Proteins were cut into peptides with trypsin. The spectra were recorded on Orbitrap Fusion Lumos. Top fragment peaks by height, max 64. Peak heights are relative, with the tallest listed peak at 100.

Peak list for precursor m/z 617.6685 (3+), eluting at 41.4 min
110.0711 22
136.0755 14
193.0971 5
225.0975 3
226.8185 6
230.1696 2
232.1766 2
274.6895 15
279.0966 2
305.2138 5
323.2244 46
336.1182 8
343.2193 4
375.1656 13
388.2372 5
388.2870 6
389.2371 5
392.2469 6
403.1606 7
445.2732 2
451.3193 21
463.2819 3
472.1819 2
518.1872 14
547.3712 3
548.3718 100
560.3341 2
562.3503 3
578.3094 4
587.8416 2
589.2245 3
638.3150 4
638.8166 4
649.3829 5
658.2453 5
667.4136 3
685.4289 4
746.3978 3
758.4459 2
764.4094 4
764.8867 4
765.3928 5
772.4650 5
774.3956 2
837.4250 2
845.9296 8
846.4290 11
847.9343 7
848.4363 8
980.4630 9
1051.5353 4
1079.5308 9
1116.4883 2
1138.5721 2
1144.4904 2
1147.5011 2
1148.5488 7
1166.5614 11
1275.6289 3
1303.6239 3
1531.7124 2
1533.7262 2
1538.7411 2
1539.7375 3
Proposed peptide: [TMTpro]-Q[Ammonia-loss]AGYDASVSHPK[TMTpro] [very low]
Identified fragments:
110.0711 22 immonium H
136.0755 14 immonium Y
193.0971 5 none
225.0975 3 internal SH
226.8185 6 none
230.1696 2 none
232.1766 2 none
274.6895 15 y2 2+
279.0966 2 internal YD
305.2138 5 cleaved tag
323.2244 46 none
336.1182 8 internal GYD
343.2193 4 y3 2+
375.1656 13 none
388.2372 5 none
388.2870 6 none
389.2371 5 none
392.2469 6 none
403.1606 7 none
445.2732 2 none
451.3193 21 y1
463.2819 3 none
472.1819 2 none
518.1872 14 none
547.3712 3 none
548.3718 100 y2
560.3341 2 none
562.3503 3 none
578.3094 4 none
587.8416 2 none
589.2245 3 none
638.3150 4 none
638.8166 4 none
649.3829 5 none
658.2453 5 none
667.4136 3 none
685.4289 4 y3
746.3978 3 none
758.4459 2 none
764.4094 4 none
764.8867 4 none
765.3928 5 none
772.4650 5 y4
774.3956 2 none
837.4250 2 none
845.9296 8 none
846.4290 11 none
847.9343 7 none
848.4363 8 none
980.4630 9 b7
1051.5353 4 a8
1079.5308 9 b8
1116.4883 2 none
1138.5721 2 a9
1144.4904 2 none
1147.5011 2 none
1148.5488 7 b9-H2O
1166.5614 11 b9
1275.6289 3 a10
1303.6239 3 b10
1531.7124 2 none
1533.7262 2 none
1538.7411 2 none
1539.7375 3 none